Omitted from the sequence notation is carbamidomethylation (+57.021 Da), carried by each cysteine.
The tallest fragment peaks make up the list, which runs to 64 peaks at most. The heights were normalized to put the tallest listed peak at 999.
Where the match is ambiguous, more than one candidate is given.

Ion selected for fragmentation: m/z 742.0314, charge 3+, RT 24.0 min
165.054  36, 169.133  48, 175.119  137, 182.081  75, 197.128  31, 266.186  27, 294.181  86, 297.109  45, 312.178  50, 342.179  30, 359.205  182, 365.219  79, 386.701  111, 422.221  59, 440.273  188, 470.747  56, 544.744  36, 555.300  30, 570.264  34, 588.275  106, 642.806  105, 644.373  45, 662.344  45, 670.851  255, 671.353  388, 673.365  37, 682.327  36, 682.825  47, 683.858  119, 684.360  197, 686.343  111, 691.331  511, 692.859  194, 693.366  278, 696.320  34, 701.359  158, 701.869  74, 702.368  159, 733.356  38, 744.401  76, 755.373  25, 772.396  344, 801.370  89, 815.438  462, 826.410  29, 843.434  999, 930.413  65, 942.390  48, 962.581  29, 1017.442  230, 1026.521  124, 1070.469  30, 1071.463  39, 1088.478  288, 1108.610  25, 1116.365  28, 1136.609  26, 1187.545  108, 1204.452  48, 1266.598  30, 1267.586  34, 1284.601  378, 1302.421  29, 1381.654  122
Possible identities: {"RQSESIAAPPVASEDMDKHR": 0.99}
Modified residues: none
Theoretical neutral mass: 2223.0702 Da
Explained intensity: 69%
Bonds covered: 15 of 19
Source protein: DmX-like protein 2 (Dmxl2, Q8BPN8)
Residues: 2392-2411
Protein's organism: Mus musculus
Neutral mass: 2223.072 Da
Stretches of unproven order: R1-S5
Identified fragments:
- b8, 843.434
- y12^2, 691.331
- a8, 815.438
- y11, 1284.601
- b7, 772.396
- y9, 1088.478
- y8, 1017.442
- y3, 440.273
- b6, 701.359
- y1, 175.119
- y12, 1381.654
- b7^2, 386.701
- y5, 686.343
- y10, 1187.545
- b5, 588.275
- y11^2, 642.806
- y6, 801.370
- int(PPV), 294.181
- int(APPV), 365.219
- a7, 744.401
- y7, 930.413
- b8^2, 422.221
- b9^2, 470.747
- y2, 312.178
- int(PV-CO), 169.133
- y12-NH3^2, 682.825
- y9-NH3, 1071.463
- a6, 673.365
- y12-H2O^2, 682.327
- y9^2, 544.744
- b5-H2O, 570.264
- y11-NH3, 1267.586
- int(PV), 197.128
- b6-H2O^2, 342.179
- y4, 555.300
- y11-H2O, 1266.598
- y9-H2O, 1070.469
- b8-NH3, 826.410
- b11, 1136.609
- b7-NH3, 755.373
- a11, 1108.610

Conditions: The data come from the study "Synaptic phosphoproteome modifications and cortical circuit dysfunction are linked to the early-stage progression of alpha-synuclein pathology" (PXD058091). The sample was prepared from Mus musculus. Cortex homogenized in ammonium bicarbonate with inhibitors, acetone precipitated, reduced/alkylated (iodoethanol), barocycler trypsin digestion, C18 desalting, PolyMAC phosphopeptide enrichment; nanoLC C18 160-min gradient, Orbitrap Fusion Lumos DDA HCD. The sample: strain: C57; material: sensorimotor cortex homogenate; treatment: alpha-synuclein preformed fibrils; time: 3 months post-injection; extract: phosphopeptide enrichment (PolyMAC). The proteins were cleaved with trypsin. MS2 spectra: HCD, acquired on Orbitrap Fusion Lumos.